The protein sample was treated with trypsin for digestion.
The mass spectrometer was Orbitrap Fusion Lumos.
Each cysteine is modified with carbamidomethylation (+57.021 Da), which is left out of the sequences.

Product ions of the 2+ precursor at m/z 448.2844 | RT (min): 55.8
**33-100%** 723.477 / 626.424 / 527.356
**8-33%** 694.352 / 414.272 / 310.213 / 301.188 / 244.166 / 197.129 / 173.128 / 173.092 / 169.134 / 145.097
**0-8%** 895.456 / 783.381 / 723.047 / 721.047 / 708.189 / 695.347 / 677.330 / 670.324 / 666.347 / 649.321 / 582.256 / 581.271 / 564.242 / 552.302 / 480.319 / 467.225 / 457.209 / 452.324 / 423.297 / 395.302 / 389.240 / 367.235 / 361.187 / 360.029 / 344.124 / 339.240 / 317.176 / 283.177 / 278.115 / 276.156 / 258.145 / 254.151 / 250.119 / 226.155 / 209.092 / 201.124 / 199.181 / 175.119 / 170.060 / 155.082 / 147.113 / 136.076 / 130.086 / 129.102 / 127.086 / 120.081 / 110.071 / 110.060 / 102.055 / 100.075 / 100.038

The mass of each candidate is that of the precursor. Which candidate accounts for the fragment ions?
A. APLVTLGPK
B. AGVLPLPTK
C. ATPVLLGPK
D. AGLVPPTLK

C

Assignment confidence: 0.99
Explained peaks: 723.477 is y7, 527.356 is y5, 626.424 is y6, 301.188 is y3, 169.134 is internal PV-CO, 145.097 is a2, 414.272 is y4, 197.129 is internal PV, 310.213 is internal PVL, 173.092 is b2, 244.166 is y2, 129.102 is y1-H2O, 147.113 is y1, 480.319 is internal PVLLG, 130.086 is y1-NH3, 226.155 is y2-H2O, 155.082 is b2-H2O, 283.177 is y3-H2O, 423.297 is internal PVLL